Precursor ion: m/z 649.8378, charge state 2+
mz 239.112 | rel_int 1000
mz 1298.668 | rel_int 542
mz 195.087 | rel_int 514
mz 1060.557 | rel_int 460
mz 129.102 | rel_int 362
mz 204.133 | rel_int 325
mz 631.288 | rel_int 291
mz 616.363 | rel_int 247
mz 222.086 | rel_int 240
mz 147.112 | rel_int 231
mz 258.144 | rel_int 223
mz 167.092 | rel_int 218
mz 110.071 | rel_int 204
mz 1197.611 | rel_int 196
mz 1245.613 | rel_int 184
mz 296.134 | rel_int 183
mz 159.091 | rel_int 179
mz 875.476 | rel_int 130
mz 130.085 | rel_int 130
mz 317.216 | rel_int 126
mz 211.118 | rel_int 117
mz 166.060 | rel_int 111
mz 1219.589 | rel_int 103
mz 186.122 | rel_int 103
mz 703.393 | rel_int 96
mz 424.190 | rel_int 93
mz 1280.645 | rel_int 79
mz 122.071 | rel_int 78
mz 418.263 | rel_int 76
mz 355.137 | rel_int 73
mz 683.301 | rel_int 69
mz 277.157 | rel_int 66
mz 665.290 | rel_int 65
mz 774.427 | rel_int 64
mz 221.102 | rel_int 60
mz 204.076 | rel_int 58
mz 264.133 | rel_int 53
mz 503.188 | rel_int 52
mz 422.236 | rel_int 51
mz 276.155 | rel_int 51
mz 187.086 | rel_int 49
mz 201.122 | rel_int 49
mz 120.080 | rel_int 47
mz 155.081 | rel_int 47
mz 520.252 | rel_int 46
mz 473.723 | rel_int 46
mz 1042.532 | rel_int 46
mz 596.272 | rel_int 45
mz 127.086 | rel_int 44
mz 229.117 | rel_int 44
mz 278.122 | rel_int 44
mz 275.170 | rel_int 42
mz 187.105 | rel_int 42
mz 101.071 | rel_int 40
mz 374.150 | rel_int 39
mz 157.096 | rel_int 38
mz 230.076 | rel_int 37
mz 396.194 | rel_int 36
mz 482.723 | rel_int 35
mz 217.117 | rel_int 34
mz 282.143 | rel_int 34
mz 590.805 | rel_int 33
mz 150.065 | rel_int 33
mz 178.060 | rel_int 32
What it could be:
- THGQTASPTTLGK [firm, 99%]
Modifications: none
Formula: C54H91N17O20
Calculated mass: 1297.6626 Da
Error: -1.2 ppm
Neutral mass: 1297.661 Da
Ion assignments: 101.071 -> Q immonium | 110.071 -> H immonium | 129.102 -> y1-H2O | 130.085 -> y1-NH3 | 147.112 -> y1 | 167.092 -> internal HG-CO | 186.122 -> y2-H2O | 187.105 -> y2-NH3 | 195.087 -> internal HG | 204.133 -> y2 | 211.118 -> a2 | 221.102 -> b2-H2O | 239.112 -> b2 | 278.122 -> b3-H2O | 296.134 -> b3 | 317.216 -> y3 | 396.194 -> a4 | 418.263 -> y4 | 424.190 -> b4 | 482.723 -> b10-H2O++ | 596.272 -> b6 | 616.363 -> y6 | 665.290 -> b7-H2O | 683.301 -> b7 | 703.393 -> y7 | 774.427 -> y8 | 875.476 -> y9 | 1060.557 -> y11 | 1197.611 -> y12 | 1298.668 -> prec

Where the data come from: The proteins had been digested by trypsin. The peptides were measured on Q Exactive. These are deconvoluted peaks, so an ion of higher charge, the precursor included, can appear at its 1+ m/z.